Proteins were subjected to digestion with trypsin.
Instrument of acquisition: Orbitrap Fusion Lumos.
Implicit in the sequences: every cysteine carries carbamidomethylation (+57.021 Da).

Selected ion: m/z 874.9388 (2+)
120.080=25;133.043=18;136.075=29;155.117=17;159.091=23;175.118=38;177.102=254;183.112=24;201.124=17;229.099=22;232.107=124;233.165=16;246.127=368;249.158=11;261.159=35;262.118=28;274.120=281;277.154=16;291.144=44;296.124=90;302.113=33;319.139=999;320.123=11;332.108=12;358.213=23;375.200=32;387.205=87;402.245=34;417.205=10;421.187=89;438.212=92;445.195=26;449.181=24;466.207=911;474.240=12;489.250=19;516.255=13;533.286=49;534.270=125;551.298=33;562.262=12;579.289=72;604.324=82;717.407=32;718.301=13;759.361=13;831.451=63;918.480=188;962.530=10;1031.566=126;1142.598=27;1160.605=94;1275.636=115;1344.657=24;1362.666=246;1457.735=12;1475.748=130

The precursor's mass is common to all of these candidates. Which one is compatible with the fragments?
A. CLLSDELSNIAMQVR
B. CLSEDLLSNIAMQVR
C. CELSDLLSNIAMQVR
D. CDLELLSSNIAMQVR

Pick A, CLLSDELSNIAMQVR. b and y ions matched in the spectrum: 16 for A, 11 for B, 9 for C and 7 for D.

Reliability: 0.99
Peak labels: 246.127 a(2); 274.120 b(2); 1362.666 y(12); 918.480 y(8); 1475.748 y(13); 1031.566 y(9); 1275.636 y(11); 1160.605 y(10); 387.205 b(3); 604.324 y(5); 831.451 y(7); 533.286 y(4); 175.118 y(1); 402.245 y(3); 717.407 y(6); 1142.598 y(10)-H2O; 445.195 int. LSDE; 1344.657 y(12)-H2O; 133.043 a(1); 516.255 y(4)-NH3; 718.301 b(6); 1457.735 y(13)-H2O; 332.108 int. SDE; 474.240 b(4)